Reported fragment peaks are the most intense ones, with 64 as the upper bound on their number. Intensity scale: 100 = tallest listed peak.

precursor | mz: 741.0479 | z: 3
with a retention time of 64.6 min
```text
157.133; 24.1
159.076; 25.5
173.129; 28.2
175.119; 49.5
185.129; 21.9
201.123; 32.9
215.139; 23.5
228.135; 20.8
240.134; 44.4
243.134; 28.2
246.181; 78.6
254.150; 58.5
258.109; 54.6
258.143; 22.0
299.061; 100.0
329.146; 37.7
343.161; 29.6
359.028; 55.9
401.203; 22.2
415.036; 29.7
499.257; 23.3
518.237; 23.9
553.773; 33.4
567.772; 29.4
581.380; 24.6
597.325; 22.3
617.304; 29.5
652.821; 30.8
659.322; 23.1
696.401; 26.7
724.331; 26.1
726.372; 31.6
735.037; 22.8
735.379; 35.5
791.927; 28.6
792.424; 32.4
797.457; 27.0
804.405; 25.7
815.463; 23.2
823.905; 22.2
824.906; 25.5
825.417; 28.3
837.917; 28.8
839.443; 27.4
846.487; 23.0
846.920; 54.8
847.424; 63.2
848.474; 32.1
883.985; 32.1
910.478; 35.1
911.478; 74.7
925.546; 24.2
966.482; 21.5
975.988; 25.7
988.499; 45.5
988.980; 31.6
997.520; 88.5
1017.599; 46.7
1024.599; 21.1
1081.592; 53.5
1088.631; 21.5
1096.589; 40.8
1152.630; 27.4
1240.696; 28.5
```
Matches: {"ASLEKPELEVVAINDITDVK and a calcium ion in place of two protons (+37.947 Da), position not fixed by the fragments": "highly likely"}
Assignments:
- y2, 246.181
- y15++ 13C, 847.424
- b3-H2O, 254.150
- y15++, 846.920
- b12++, 652.821
- int IND, 343.161
- b11++, 617.304
- b10++, 567.772
- y15-H2O++, 837.917
- y7, 804.405
- b2, 159.076
- b9++, 518.237
- prec-H2O+++, 735.037
- b15++, 823.905
- b4, 401.203
- y17-H2O++, 966.482

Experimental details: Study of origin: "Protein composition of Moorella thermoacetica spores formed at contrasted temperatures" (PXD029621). This one is from Moorella thermoacetica ATCC 39073. Sample conditions: strain: ATCC 39073; material: spores; treatment: sporulation at 55 °C; medium: meat liver agar; extract: total spore protein extract. The proteins underwent trypsin digestion. MS/MS on Exactive Plus, fragmentation by HCD.